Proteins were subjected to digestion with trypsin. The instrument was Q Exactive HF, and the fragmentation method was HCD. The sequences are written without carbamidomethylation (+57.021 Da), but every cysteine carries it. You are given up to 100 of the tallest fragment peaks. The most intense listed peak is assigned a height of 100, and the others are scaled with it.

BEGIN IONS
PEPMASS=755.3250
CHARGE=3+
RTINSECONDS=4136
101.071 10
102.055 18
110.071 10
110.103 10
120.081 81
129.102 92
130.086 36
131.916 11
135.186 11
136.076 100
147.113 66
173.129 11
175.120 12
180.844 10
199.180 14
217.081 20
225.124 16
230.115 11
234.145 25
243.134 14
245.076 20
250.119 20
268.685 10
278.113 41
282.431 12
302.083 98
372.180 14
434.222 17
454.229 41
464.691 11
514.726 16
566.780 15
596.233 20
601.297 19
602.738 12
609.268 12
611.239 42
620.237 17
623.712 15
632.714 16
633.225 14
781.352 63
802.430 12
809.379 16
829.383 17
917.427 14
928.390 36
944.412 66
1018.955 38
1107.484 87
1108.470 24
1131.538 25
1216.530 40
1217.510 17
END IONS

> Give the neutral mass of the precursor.
In daltons, 2262.953, from (m/z − 1.00728) × 3.

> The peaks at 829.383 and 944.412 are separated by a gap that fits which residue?
Gap: 115.029 | Match: aspartate (D) | Residue mass: 115.027

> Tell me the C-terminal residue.
Lysine (K).

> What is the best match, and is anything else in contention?
KFNDEFM[Oxidation]TQYDNNFGYSK
Probability correct: 0.99
Lower-ranked matches: -

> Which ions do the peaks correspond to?
Imm-Y (136.076) | y1-H2O+ (129.102) | y9+ (1107.484) | Imm-F (120.081) | y8+ (944.412) | y1+ (147.113) | b6+ (781.352) | y4+ (454.229) | y1-NH3+ (130.086) | b7+ (928.390) | y2+ (234.145) | int DE (245.076) | int DE-CO (217.081) | y5+ (601.297) | Imm-E (102.055) | y7+ (829.383) | y10-H2O++ (609.268) | int TQ (230.115) | Imm-Q (101.071)

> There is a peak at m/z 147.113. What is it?
It is y1+ at m/z 147.113: the last residue (K), charge 1+.

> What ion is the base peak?
m/z: 136.076 | Ion: Imm-Y | Description: the immonium ion of tyrosine